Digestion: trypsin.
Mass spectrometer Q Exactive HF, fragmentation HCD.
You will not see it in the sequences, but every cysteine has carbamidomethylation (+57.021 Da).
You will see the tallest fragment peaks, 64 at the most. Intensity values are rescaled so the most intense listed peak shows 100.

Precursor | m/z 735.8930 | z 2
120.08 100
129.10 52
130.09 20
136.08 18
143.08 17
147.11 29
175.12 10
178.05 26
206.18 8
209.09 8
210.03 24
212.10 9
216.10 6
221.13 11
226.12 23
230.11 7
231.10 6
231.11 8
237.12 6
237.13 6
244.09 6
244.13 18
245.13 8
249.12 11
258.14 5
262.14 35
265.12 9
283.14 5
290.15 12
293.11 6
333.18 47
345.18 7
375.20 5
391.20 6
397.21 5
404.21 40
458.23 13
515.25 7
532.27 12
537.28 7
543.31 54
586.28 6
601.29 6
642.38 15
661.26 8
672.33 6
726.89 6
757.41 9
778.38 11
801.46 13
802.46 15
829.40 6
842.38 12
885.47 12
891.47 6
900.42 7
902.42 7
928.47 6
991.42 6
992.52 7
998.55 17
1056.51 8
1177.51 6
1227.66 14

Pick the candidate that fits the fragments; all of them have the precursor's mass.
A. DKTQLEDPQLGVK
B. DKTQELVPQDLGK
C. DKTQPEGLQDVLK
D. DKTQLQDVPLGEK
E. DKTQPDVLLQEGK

Choice D (DKTQLQDVPLGEK).

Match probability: 0.99
Interpreted peaks: y1-H2O = 129.10, y1-NH3 = 130.09, y1 = 147.11, b2-H2O = 226.12, b2 = 244.13, y2-H2O = 258.14, y3 = 333.18, b3 = 345.18, int. PLGE = 397.21, y5 = 543.31, y6 = 642.38, parent-H2O^2+ = 726.89, y7 = 757.41, b7 = 829.40, y8 = 885.47, b8 = 928.47, y9 = 998.55, y11 = 1227.66